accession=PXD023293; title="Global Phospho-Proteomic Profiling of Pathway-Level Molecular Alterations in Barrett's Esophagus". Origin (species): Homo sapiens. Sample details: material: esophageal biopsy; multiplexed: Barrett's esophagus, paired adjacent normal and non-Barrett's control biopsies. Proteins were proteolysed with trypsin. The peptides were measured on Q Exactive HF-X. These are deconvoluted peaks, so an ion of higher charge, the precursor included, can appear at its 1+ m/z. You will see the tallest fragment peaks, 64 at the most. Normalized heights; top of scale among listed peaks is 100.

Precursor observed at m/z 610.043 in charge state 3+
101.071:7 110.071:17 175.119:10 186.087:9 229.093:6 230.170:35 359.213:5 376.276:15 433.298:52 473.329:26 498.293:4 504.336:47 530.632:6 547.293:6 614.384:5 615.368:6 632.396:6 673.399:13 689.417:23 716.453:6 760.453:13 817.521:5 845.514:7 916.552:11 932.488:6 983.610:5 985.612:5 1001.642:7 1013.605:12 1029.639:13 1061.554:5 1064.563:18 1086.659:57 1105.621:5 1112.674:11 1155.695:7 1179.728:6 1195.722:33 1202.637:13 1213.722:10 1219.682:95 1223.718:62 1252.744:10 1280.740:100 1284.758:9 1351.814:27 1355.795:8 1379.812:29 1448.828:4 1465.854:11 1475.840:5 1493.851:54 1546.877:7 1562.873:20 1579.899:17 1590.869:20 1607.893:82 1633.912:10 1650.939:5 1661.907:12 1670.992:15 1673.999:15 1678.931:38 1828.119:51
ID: [TMT6plex]-EEK[TMT6plex]PAVTAAPK[TMT6plex] 0.90
Monoisotopic mass: 1827.1074 Da | Explained intensity: 17% | Cleavages seen: 8 of 10 | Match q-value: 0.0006 | Protein: Alpha-crystallin B chain (CRYAB, P02511) | Position in protein: 164-174
Fragment assignments:
101.071 7 unassigned
110.071 17 unassigned
175.119 10 unassigned
186.087 9 unassigned
229.093 6 unassigned
230.170 35 whole tag
359.213 5 b1
376.276 15 y1
433.298 52 unassigned
473.329 26 y2
498.293 4 unassigned
504.336 47 unassigned
530.632 6 unassigned
547.293 6 unassigned
614.384 5 unassigned
615.368 6 unassigned
632.396 6 unassigned
673.399 13 unassigned
689.417 23 unassigned
716.453 6 y5
760.453 13 unassigned
817.521 5 a3
845.514 7 b3
916.552 11 unassigned
932.488 6 unassigned
983.610 5 y8
985.612 5 a5
1001.642 7 unassigned
1013.605 12 b5
1029.639 13 unassigned
1061.554 5 unassigned
1064.563 18 unassigned
1086.659 57 unassigned
1105.621 5 unassigned
1112.674 11 b6
1155.695 7 unassigned
1179.728 6 unassigned
1195.722 33 unassigned
1202.637 13 unassigned
1213.722 10 b7
1219.682 95 unassigned
1223.718 62 unassigned
1252.744 10 unassigned
1280.740 100 unassigned
1284.758 9 b8
1351.814 27 unassigned
1355.795 8 b9
1379.812 29 unassigned
1448.828 4 unassigned
1465.854 11 unassigned
1475.840 5 unassigned
1493.851 54 unassigned
1546.877 7 unassigned
1562.873 20 unassigned
1579.899 17 unassigned
1590.869 20 unassigned
1607.893 82 unassigned
1633.912 10 unassigned
1650.939 5 unassigned
1661.907 12 unassigned
1670.992 15 unassigned
1673.999 15 unassigned
1678.931 38 unassigned
1828.119 51 prec